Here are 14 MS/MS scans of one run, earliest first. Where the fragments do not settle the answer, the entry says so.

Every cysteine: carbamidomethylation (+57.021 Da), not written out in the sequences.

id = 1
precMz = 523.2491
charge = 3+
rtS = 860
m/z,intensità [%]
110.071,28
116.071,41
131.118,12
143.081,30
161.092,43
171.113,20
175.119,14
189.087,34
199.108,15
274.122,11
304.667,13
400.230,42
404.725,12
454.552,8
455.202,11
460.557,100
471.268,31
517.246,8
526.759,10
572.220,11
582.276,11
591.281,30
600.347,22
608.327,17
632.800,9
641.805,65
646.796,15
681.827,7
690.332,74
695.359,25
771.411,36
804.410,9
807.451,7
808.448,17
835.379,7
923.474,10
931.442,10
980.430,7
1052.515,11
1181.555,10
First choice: STPTEEDLSHAPQR
P(correct): 0.99
Modifications: none
Molecular formula: C64H102N20O26
Precursor error: -1.2 ppm
Precursor neutral mass: 1566.725 Da
Fragment annotation:
460.56	y12^3
690.33	y12^2
641.81	y11^2
161.09	a2
400.23	y3
189.09	b2
471.27	y4
591.28	y10^2
110.07	imm(H)
695.36	y6
171.11	TP-CO internal
608.33	y5
808.45	y7
199.11	TP internal
175.12	y1
304.67	y5^2
404.73	y7^2
572.22	PTEED internal
1052.52	y9
582.28	y10-H2O^2
1181.56	y10
526.76	y9^2
923.47	y8
632.80	y11-H2O^2
517.25	prec-H2O^3

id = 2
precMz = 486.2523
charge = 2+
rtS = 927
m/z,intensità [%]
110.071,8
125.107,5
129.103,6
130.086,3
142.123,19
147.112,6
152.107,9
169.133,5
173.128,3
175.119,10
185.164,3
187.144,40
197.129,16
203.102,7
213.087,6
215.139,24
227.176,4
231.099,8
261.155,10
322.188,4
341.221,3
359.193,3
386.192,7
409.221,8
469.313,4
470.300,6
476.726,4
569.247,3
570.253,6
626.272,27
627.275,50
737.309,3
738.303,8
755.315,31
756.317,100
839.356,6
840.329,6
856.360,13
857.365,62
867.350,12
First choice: SLHFQPDK
P(correct): 0.65
Precursor neutral mass: 970.490 Da
Fragment annotation:
110.07	imm(H)
386.19	y6^2
147.11	y1
129.10	y1-H2O
173.13	a2
359.19	y3
130.09	y1-NH3
Likely also present: LTEGCSFR, charge 2, m/z 485.23; its peaks: y1 175.12, b2 215.14, y2 322.19, y3 409.22, y4 569.25, y5 626.27, y6 755.32, y7 856.36

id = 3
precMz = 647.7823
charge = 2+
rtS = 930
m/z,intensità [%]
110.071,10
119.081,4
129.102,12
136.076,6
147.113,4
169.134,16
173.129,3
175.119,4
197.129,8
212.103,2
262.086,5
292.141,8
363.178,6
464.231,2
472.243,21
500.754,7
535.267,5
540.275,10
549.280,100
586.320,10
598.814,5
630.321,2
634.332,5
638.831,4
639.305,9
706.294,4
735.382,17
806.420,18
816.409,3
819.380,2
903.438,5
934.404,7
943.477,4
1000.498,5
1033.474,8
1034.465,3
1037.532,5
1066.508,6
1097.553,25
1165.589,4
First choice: TCVDINECQR
P(correct): 0.90
Modifications: only the fixed ones
Molecular formula: C49H83N17O20S2
Precursor error: +4.5 ppm
Precursor neutral mass: 1293.550 Da
Fragment annotation:
1033.47	y8
934.40	y7
262.09	b2
706.29	y5
175.12	y1
819.38	y6

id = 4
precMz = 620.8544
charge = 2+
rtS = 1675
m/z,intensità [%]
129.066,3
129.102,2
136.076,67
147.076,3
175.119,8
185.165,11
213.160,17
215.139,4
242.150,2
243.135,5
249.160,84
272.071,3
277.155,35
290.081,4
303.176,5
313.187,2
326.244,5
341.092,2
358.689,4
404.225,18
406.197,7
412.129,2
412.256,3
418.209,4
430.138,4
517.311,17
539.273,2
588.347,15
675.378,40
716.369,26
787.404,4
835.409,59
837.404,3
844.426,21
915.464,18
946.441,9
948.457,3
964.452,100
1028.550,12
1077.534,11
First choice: VLLAGAPQTSQR
P(correct): 0.99
Modifications: none
Molecular formula: C53H93N17O17
Precursor error: +0.6 ppm
Precursor neutral mass: 1239.694 Da
Fragment annotation:
716.37	y6
844.43	y8
915.46	y9
213.16	b2
1028.55	y10
185.17	a2
175.12	y1
326.24	b3
303.18	y2
358.69	y6^2
787.40	y7
313.19	LAGA internal
242.15	LAG internal
Likely also present: YLECSALTQR, charge 2, m/z 620.80; its peaks: b2 277.16, y3 404.23, b3 406.20, y4 517.31, y5 588.35, y6 675.38, y7 835.41, y8 964.45, y9 1077.53

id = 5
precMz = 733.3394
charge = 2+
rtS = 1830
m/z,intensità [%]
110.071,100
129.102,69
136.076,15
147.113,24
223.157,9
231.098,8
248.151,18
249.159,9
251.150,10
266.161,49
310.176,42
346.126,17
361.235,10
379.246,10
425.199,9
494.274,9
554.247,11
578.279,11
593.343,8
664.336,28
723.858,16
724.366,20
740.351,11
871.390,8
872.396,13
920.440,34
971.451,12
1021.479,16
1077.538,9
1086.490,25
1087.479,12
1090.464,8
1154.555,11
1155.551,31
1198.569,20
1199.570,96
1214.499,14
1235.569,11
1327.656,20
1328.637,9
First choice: TEDVTPMEVTSEK
P(correct): 0.90
Modifications: none
Molecular formula: C60H100N14O26S
Precursor error: -0.8 ppm
Precursor neutral mass: 1464.664 Da
Fragment annotation:
129.10	y1-H2O
920.44	y8
147.11	y1
346.13	b3
1021.48	y9
1235.57	y11
231.10	b2

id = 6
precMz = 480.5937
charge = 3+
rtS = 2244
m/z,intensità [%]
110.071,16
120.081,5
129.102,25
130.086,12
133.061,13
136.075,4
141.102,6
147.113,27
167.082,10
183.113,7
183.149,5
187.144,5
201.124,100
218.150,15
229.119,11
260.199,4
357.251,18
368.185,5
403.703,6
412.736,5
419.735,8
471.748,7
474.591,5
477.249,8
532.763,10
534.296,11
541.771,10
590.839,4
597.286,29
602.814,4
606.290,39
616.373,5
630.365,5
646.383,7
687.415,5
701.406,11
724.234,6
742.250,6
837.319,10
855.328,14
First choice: QMLTAAHALAVDAK
P(correct): 0.99
Modifications: none
Molecular formula: C62H106N18O19S
Precursor error: -0.7 ppm
Precursor neutral mass: 1438.759 Da
Fragment annotation:
201.12	y2-NH3
147.11	y1
129.10	y1-H2O
110.07	imm(H)
218.15	y2
130.09	y1-NH3
534.30	y11^2
403.70	b8-H2O^2
368.19	b7-H2O^2
412.74	y8^2
474.59	prec-H2O^3
616.37	y6
590.84	y12^2
602.81	b12-H2O^2

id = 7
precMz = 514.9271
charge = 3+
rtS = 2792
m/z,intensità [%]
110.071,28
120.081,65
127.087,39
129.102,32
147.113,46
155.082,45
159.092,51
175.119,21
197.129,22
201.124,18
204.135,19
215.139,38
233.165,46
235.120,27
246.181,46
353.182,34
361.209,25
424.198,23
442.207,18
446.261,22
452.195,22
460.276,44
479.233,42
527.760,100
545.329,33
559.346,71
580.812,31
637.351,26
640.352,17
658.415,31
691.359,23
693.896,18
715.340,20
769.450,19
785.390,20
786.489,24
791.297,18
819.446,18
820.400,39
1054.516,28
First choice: LFEVPHEMVAQSR
P(correct): 0.90
Modifications: none
Molecular formula: C68H107N19O20S
Precursor error: -4.3 ppm
Precursor neutral mass: 1541.759 Da
Fragment annotation:
527.76	y9^2
120.08	imm(F)
233.17	a2
479.23	y8^2
820.40	y7
1054.52	y9
110.07	imm(H)
691.36	y6
175.12	y1

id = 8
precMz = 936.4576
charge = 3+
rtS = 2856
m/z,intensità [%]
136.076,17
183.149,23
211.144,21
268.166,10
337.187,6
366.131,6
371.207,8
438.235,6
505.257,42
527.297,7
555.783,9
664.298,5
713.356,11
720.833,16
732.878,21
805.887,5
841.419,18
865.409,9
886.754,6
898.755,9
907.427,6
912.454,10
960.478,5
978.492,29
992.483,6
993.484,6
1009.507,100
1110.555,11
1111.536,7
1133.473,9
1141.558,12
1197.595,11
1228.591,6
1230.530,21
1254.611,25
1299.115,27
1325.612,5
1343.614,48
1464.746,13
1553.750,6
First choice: IPPGPSQDSVYSDPLGSTPAGAGEGVHSK
P(correct): 0.98
Modifications: none
Molecular formula: C121H187N33O44
Precursor error: +3.6 ppm
Precursor neutral mass: 2806.351 Da
Fragment annotation:
1009.51	y11
1343.61	b13
505.26	y11^2
978.49	b10
1299.12	y27^2
1254.61	y14
183.15	a2
732.88	y16^2
211.14	b2
841.42	y9
136.08	imm(Y)
1464.75	y16
1141.56	b11
1110.56	y12
713.36	y7
1197.60	y13
268.17	PLG internal
912.45	y10
555.78	y12^2
371.21	y3
527.30	y5
1228.59	b12
993.48	y11-NH3 13C
366.13	YSD internal
992.48	y11-NH3
1553.75	b15
1325.61	b13-H2O
960.48	b10-H2O

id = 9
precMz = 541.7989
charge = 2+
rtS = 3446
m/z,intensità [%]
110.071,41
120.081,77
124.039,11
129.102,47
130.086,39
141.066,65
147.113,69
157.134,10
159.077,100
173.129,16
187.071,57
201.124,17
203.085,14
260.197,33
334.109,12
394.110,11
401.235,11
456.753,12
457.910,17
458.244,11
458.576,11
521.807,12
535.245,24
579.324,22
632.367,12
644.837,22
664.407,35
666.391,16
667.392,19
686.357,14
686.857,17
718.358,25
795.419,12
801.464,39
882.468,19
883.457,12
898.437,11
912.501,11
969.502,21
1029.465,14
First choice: ISSYVSWIK
P(correct): 0.98
Modifications: none
Molecular formula: C52H79N11O14
Precursor error: +2.3 ppm
Precursor neutral mass: 1081.583 Da
Fragment annotation:
147.11	y1
129.10	y1-H2O
130.09	y1-NH3
260.20	y2
969.50	y8
882.47	y7
201.12	b2
173.13	a2
632.37	y5

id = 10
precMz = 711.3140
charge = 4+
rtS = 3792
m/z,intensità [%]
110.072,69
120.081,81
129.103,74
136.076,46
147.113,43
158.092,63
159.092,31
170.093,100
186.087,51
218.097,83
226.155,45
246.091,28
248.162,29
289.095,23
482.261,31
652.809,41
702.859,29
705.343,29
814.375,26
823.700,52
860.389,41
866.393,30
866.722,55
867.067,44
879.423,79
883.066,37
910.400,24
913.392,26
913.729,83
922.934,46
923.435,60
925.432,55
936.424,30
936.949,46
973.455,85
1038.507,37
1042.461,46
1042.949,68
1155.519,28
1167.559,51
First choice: NMQCPKPDCMYLHELGDEAASFTK
P(correct): 0.90
Modifications: only the fixed ones
Molecular formula: C120H184N32O40S4
Precursor error: +1.4 ppm
Precursor neutral mass: 2841.227 Da
Fragment annotation:
218.10	a2
120.08	imm(F)
129.10	y1-H2O
110.07	imm(H)
925.43	y9
866.72	y22^3 13C
823.70	y21^3
1167.56	y11
1042.46	y18^2
136.08	imm(Y)
147.11	y1
652.81	y12^2
1038.51	y10
482.26	y4
936.42	y16^2
866.39	y22^3
248.16	y2
246.09	b2

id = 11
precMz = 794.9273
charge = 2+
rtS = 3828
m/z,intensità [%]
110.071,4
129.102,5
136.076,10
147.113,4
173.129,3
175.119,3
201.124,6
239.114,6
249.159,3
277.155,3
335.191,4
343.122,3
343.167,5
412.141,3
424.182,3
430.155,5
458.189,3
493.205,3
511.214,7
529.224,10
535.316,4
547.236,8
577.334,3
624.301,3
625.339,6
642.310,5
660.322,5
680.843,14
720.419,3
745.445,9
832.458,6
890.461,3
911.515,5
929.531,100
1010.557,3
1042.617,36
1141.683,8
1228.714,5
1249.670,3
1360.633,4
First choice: ADSSSVLPSPLSISTK
P(correct): 0.99
Modifications: none
Molecular formula: C68H117N17O26
Precursor error: +2.8 ppm
Precursor neutral mass: 1587.840 Da
Fragment annotation:
929.53	y9
1042.62	y10
529.22	b6-H2O
745.45	y7
547.24	b6
1141.68	y11
201.12	LS internal
129.10	y1-H2O
1228.71	y12
911.52	y9-H2O
642.31	b7-H2O
430.16	b5-H2O
660.32	b7
147.11	y1
335.19	y3
173.13	LS-CO internal
343.12	b4-H2O

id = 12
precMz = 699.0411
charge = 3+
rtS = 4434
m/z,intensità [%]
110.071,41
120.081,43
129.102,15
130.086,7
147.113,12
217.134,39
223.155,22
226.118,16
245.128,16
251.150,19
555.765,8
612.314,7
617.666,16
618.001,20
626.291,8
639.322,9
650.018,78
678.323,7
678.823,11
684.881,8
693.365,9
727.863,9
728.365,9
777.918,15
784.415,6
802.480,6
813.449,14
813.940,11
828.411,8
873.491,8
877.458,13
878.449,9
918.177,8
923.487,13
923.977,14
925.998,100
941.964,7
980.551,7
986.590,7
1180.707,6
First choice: FPPQAWLSALRPSGPAQSGK
P(correct): 0.90
Modifications: none
Molecular formula: C96H147N27O26
Precursor error: +0.2 ppm
Precursor neutral mass: 2094.101 Da
Fragment annotation:
926.00	y18^2
650.02	y19^3
120.08	imm(F)
217.13	a2
618.00	y18^3 13C
617.67	y18^3
245.13	b2
226.12	PQ internal
129.10	y1-H2O
777.92	y15^2
813.45	y16^2
877.46	y17^2
147.11	y1
693.37	prec-NH3^3
828.41	y9
684.88	y14^2
130.09	y1-NH3

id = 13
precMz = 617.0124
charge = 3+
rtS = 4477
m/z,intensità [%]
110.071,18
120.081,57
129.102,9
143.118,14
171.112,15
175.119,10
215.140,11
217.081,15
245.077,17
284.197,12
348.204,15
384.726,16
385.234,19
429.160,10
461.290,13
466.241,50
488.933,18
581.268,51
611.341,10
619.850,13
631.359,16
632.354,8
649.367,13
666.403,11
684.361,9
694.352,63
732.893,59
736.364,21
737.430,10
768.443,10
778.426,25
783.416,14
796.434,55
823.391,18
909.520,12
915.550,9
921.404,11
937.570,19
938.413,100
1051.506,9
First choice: GLLTPESDVSIAHVLAAR
P(correct): 0.99
Modifications: none
Molecular formula: C81H137N23O26
Precursor error: +2.6 ppm
Precursor neutral mass: 1848.015 Da
Fragment annotation:
732.89	y14^2
937.57	y9
110.07	imm(H)
171.11	b2
783.42	y15^2
143.12	a2
619.85	y12^2
649.37	y6-NH3
284.20	b3
666.40	y6
737.43	y7
175.12	y1
611.34	b6
429.16	PESD internal
684.36	y13^2

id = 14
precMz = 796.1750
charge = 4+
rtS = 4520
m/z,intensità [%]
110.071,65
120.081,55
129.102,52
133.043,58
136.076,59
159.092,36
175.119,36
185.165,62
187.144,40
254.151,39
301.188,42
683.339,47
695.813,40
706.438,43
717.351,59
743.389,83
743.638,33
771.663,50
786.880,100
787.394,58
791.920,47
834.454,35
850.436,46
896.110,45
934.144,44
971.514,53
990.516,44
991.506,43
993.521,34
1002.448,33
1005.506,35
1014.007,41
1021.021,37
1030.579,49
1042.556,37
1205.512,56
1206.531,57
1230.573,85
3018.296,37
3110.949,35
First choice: VLGLLHEELHGPGSMGALNTLAHTEVTLSGK
P(correct): 0.90
Modifications: none
Molecular formula: C139H229N39O44S
Precursor error: +3.4 ppm
Precursor neutral mass: 3180.671 Da
Fragment annotation:
110.07	imm(H)
185.17	a2
971.51	y9
129.10	y1-H2O
791.92	prec-NH3^4
850.44	y25^3
896.11	y26^3
990.52	y29^3
1014.01	b20^2
1021.02	y21^2
1042.56	y10
1005.51	b20-NH3^2
834.45	y8
993.52	b29^3

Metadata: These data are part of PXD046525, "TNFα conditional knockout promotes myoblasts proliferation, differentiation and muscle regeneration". Origin (species): Mus musculus. Experimental condition: material: primary myoblasts; genotype: floxed control (Tnf flox); time: 2 days differentiation; extract: cytoplasmic protein fraction. The peptides result from digestion with trypsin. Spectra were recorded on Orbitrap Exploris 480 using HCD fragmentation.